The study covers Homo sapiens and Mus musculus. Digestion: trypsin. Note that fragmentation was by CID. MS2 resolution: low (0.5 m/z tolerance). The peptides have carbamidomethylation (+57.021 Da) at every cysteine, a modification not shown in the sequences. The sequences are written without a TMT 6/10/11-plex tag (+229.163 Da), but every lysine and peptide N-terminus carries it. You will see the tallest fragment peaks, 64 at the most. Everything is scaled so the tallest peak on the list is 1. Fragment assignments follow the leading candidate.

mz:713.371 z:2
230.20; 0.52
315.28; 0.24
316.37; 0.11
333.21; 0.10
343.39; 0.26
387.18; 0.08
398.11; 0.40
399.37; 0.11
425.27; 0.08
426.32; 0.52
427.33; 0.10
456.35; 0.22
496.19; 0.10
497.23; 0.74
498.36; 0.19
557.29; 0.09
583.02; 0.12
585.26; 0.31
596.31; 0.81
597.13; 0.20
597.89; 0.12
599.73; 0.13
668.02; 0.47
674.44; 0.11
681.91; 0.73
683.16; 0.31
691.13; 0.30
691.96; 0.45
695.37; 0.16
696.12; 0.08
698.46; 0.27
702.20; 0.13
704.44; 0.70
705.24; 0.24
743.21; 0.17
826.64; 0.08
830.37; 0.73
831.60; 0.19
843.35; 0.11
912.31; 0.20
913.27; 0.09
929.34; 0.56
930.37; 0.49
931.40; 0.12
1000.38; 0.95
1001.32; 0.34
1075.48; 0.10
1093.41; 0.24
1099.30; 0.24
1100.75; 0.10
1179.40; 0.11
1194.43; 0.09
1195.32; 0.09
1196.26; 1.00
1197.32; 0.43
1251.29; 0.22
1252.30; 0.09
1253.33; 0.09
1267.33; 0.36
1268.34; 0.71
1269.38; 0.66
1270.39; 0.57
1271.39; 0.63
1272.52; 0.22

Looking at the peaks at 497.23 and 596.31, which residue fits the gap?
Taking the difference yields 99.08, in agreement with valine (V), residue mass 99.07.

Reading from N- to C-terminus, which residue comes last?
The residue is arginine (R).

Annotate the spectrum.
  333.21 y3
  496.19 y4
  743.21 y6
  830.37 y7
  929.34 y8
  1000.38 y9
  1099.30 y10
  426.32 b2
  497.23 b3
  596.31 b4
  843.35 b6
  1093.41 b8
  1194.43 b9
  1075.48 b8-H2O
  398.11 a2
  912.31 y8-NH3 or b7-H2O
  704.44 precursor-H2O++
  427.33 b2 M+1
  498.36 b3 M+1
  597.13 b4 M+1
  1001.32 y9 M+1

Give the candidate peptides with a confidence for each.
PVAVSCSYTGR
ID confidence: near certain

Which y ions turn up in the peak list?
y3, y4, y6, y7, y8, y9 and y10.

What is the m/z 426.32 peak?
m/z: 426.32 | Ion: b2 | Description: the first 2 residues (PV), charge 1+